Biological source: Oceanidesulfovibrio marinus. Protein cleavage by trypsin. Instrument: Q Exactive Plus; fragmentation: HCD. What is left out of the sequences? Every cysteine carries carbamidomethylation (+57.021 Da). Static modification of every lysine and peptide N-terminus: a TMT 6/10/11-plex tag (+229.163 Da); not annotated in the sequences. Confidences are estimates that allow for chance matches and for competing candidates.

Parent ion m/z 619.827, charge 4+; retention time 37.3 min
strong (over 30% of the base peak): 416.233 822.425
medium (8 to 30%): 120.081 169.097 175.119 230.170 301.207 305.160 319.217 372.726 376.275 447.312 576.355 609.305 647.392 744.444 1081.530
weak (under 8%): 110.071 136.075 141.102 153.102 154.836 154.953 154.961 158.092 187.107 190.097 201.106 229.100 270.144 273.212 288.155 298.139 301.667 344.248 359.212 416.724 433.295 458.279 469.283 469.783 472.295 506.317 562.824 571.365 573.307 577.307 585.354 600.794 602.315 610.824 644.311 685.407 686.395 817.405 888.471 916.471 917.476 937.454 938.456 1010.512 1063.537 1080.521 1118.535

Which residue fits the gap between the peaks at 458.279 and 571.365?
With a residue mass of 113.084, leucine or isoleucine (L/I) matches the gap of 113.086.

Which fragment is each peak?
376.275 y1; 447.312 y2; 576.355 y3; 647.392 y4; 744.444 y5; 372.726 y5 2+; 359.212 b1; 458.279 b2; 571.365 b3; 685.407 b4; 1118.535 b8; 270.144 int SVT-H2O; 288.155 int SVT; 298.139 int PAE; 230.170 intact tag

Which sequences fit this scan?
EVLNM[Oxidation]GDNVSVTPMPAEAK
ID confidence: 0.99

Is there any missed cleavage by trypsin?
No.

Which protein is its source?
Uncharacterized protein (DQK91_02315, A0A6P1ZLU3), residues 71 to 89.